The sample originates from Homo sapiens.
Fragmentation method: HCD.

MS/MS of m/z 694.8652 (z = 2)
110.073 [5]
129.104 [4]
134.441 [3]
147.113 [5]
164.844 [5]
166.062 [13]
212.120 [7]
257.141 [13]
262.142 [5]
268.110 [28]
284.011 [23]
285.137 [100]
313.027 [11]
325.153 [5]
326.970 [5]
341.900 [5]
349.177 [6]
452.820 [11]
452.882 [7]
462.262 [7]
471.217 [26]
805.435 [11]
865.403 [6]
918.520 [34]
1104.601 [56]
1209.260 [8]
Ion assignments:
147.11 y(1)
262.14 y(2)
349.18 y(3)
462.26 y(4)
805.44 y(7)
918.52 y(8)
1104.60 y(9)
285.14 b(2)
471.22 b(3)
129.10 y(1)-H2O
257.14 a(2)
110.07 Imm-H
Proposed sequence: FHWIETILSDK
Confidence in the match: 99%
PTMs: none; Formula: C66H97N15O18; Explained intensity: 67%; Backbone bonds with an ion: 7 of 10; Organism: Homo sapiens; Observed mass: 1387.716 Da